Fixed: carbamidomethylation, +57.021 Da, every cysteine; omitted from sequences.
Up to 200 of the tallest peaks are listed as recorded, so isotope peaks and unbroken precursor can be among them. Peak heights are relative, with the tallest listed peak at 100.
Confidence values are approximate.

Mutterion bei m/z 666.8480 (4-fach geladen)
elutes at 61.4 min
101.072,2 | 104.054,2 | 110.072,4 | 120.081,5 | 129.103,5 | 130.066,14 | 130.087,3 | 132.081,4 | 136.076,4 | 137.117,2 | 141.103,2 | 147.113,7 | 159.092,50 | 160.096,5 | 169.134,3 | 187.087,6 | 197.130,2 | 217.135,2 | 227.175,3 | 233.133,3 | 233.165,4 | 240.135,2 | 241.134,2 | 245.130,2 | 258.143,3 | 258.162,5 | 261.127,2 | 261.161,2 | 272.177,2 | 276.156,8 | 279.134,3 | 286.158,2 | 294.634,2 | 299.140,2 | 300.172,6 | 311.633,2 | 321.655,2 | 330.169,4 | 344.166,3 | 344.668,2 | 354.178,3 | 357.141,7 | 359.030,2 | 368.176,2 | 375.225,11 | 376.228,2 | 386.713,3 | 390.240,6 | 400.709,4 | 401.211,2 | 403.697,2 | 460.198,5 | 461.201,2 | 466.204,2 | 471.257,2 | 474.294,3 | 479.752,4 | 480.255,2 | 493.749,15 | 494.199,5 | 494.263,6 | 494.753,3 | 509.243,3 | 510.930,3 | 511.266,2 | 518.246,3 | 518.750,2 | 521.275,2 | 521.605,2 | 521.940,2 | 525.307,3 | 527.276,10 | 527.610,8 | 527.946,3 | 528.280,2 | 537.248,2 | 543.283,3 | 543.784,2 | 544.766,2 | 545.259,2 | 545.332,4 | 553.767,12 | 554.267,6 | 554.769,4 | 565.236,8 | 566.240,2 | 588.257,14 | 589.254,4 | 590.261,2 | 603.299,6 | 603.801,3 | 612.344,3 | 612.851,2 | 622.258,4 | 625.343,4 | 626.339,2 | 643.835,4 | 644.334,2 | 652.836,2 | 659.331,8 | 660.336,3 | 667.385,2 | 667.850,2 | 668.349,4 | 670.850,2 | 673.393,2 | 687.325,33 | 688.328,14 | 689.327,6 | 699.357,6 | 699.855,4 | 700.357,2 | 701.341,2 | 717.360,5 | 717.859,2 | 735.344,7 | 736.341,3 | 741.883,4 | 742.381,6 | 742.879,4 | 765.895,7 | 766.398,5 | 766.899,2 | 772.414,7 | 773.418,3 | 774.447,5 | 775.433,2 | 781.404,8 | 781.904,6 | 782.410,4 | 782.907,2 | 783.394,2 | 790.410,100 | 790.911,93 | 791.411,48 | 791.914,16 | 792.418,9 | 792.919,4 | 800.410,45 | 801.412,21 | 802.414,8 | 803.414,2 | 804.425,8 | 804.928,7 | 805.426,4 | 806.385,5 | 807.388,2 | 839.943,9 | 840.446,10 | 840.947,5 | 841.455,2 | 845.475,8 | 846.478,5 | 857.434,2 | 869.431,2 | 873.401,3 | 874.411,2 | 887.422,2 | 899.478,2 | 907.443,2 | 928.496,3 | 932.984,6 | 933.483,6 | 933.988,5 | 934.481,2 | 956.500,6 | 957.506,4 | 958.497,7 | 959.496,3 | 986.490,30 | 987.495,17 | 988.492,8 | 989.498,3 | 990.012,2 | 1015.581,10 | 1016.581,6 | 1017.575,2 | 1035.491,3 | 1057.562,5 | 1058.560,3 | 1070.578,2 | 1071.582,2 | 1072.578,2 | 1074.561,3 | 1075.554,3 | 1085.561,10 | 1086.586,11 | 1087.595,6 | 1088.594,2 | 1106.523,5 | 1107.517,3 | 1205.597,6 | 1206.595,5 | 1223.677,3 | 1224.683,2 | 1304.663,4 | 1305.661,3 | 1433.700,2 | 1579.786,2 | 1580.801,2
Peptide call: MRGDQVLWVPGSDHAGIATQAVVEK
Posterior probability: 99%
Theoretical neutral mass: 2663.3490 Da; Precursor mass error: +5.2 ppm; Matched intensity: 68%; Protein's organism: Homo sapiens; Order not fixed by the main ion series: M1-D4, G11-D13, H14-A15, G16-I17, A18-T19
Assignments: immonium Q = 101.07, immonium M = 104.05, immonium H = 110.07, y1-H2O = 129.10, y1-NH3 = 130.09, y1 = 147.11, immonium W = 159.09, immonium W+i = 160.10, internal VP-CO = 169.13, internal VP = 197.13, y2-H2O = 258.14, internal WV-CO = 258.16, internal LW-CO = 272.18, y2 = 276.16, internal WV = 286.16, b5²⁺ = 294.63, internal LW = 300.17, b6²⁺ = 344.17, b6²⁺+i = 344.67, internal PGSD = 357.14, y3 = 375.23, y3+i = 376.23, b7²⁺ = 400.71, b7²⁺+i = 401.21, b4 = 460.20, b4+i = 461.20, y4 = 474.29, b8²⁺ = 493.75, internal PGSDH = 494.20, y16³⁺ = 527.28, y16³⁺+i = 527.61, y16³⁺+2i = 527.95, y16³⁺+3i = 528.28, b9²⁺ = 543.28, b9²⁺+i = 543.78, y5 = 545.33, internal PGSDHA = 565.24, internal PGSDHA+i = 566.24, b5 = 588.26, y12²⁺ = 612.34, y12²⁺+i = 612.85, a6 = 659.33, a6+i = 660.34, y6 = 673.39, b6 = 687.33, b6+i = 688.33, b6+2i = 689.33, y15²⁺ = 741.88, y15²⁺+i = 742.38, y15²⁺+2i = 742.88, a7 = 772.41, a7+i = 773.42, y16-H2O²⁺ = 781.40, y16-H2O²⁺+i = 781.90, y16-H2O²⁺+2i = 782.41, y16-H2O²⁺+3i = 782.91, y16²⁺ = 790.41, y16²⁺+i = 790.91, y16²⁺+2i = 791.41, y16²⁺+3i = 791.91, b7 = 800.41, b7+i = 801.41, b7+2i = 802.41, b7+3i = 803.41, y17²⁺ = 839.94, y17²⁺+i = 840.45, y17²⁺+2i = 840.95, y17²⁺+3i = 841.46, y8 = 845.48, y8+i = 846.48, y18²⁺ = 932.98, y18²⁺+i = 933.48, y18²⁺+2i = 933.99, a8 = 958.50, a8+i = 959.50, b8 = 986.49, b8+i = 987.50, b8+2i = 988.49, b8+3i = 989.50, y10 = 1015.58, y10+i = 1016.58, a9 = 1057.56, a9+i = 1058.56, b9 = 1085.56, y12 = 1223.68, y12+i = 1224.68

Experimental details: Organism of origin: Homo sapiens. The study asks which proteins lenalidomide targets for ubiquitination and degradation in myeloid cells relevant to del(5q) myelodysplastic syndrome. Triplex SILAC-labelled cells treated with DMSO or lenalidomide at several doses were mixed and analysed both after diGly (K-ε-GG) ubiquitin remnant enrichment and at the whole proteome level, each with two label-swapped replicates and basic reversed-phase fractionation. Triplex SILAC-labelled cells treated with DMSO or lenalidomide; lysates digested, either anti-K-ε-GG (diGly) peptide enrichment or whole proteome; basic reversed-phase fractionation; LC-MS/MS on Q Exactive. The sample: extract: whole proteome; method: triplex SILAC (light/medium/heavy), basic reversed-phase fractionation, Q Exactive; silac mix: light DMSO, medium lenalidomide 1 uM, heavy lenalidomide 10 uM; fraction: 12. Cleaved with trypsin. Fragmentation method: HCD.